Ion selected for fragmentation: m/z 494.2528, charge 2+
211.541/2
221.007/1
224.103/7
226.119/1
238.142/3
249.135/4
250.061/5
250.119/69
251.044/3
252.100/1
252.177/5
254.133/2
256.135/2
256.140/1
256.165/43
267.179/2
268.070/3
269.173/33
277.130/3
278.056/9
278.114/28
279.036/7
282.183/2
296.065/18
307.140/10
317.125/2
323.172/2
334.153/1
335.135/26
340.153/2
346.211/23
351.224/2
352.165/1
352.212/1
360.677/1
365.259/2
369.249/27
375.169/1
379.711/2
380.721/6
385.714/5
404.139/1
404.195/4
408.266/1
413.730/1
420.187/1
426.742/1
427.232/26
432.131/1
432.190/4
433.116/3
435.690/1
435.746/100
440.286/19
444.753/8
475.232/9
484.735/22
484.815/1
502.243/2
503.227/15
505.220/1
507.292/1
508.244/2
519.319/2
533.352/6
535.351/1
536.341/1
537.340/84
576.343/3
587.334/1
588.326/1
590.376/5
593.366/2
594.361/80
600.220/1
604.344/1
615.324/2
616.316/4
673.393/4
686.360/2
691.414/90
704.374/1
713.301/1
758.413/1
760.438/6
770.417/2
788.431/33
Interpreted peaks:
256.165	b3
369.249	b4
440.286	b5
537.340	b6
594.361	b7
691.414	b8
226.119	internal APG
282.183	internal LAP
323.172	internal APGP
Best hit: ALALAPGPPT(+79.97) (0.65) or something else (0.35)
Observed mass: 986.491 Da

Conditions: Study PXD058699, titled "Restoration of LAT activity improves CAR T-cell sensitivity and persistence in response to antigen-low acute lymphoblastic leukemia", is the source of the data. The specimen is from Homo sapiens. Protease: trypsin. The fragmentation method was HCD, and the measurements were made on Q Exactive HF-X.